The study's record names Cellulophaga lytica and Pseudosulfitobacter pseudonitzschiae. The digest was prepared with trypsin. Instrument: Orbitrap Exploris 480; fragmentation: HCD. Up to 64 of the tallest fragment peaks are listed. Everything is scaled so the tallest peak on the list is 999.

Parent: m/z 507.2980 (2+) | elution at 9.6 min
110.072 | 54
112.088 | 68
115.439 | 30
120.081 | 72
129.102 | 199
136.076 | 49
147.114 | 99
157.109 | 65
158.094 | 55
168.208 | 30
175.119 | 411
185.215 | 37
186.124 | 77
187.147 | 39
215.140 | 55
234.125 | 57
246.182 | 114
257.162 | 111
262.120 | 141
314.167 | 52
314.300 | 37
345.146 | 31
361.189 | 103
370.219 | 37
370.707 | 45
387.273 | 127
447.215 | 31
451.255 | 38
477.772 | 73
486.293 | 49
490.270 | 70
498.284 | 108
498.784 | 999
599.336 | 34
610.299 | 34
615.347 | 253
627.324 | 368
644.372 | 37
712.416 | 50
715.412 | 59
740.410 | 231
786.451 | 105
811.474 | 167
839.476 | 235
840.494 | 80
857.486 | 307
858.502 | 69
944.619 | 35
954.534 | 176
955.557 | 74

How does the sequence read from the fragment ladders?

The neutral mass of the precursor (m/z 507.2980, 2+) is 1012.581 Da.

y ions read from the C-terminal end; the starting point is water plus a proton (19.018):
y1 175.119: +156.101 = R
y3 387.273: +212.154 = a gap that could be L/I + V
y5 644.372: +257.099 = a gap that could be A + W, or E + Q
y6 715.412: +71.040 = A
y7 786.451: +71.039 = A
y8 857.486: +71.035 = A
MH+ minus the last y ion: 156.10 = R

The b ions, taken from the N-terminus, build up from a proton (1.007):
b(n) 370.219: +369.212 = unidentified residues
b(n) 498.284: +128.065 = Q
b(n) 627.324: +129.040 = E
b(n) 740.410: +113.086 = L/I
b(n) 839.476: +99.066 = V
Subtract the last b ion from the whole peptide (MH+, less water): 156.10 = R

matched_peptide = RAAAQEIVR; calculated_mass = 1012.578 Da. The steps do not tell L from I, so the letters chosen there are not shown by the ladders.

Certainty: 99%
Peak identities: 498.784 prec-NH3 2+ | 175.119 y1 | 627.324 b6 | 857.486 y8 | 839.476 b8 | 740.410 b7 | 387.273 y3 | 257.162 y2-NH3 | 498.284 b5 | 786.451 y7 | 112.088 Imm-R-NH3 | 157.109 y1-H2O | 715.412 y6 | 158.094 y1-NH3 | 314.167 b6 2+ | 712.416 a7 | 370.707 b7 2+ | 370.219 b4 | 644.372 y5 | 610.299 b6-NH3